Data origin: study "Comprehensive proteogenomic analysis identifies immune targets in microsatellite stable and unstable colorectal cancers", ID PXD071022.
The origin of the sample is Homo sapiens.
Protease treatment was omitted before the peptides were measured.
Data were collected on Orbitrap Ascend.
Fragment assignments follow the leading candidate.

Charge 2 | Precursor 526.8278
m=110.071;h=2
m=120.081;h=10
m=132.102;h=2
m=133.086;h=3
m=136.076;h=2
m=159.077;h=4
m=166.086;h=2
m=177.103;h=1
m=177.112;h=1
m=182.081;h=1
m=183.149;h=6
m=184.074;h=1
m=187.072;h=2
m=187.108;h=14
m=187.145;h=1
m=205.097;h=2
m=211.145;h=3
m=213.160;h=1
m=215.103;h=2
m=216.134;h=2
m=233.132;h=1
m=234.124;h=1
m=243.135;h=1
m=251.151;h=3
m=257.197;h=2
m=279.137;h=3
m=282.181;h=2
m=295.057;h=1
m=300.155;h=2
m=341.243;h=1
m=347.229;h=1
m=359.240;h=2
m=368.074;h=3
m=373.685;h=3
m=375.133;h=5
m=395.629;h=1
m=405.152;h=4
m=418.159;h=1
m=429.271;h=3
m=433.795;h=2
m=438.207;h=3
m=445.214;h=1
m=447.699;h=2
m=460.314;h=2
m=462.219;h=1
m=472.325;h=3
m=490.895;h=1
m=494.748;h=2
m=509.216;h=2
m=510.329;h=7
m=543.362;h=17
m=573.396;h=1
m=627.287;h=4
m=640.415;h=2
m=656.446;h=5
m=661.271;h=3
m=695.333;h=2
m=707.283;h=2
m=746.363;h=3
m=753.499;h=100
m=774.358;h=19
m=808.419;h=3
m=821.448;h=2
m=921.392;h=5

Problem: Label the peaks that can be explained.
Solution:
mz,ion
753.499,y7
543.362,y5
183.149,int(IP-CO)
656.446,y6
159.077,a2
211.145,int(IP)
472.325,y4
282.181,int(AIP)
300.155,b3
187.072,b2
433.795,y8²⁺
132.102,y1
359.240,y3

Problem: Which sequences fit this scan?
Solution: DAIPLAIARL (high)

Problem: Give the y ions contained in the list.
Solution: y1, y3, y4, y5, y6, y7 and y8.

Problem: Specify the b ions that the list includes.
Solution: b2 and b3.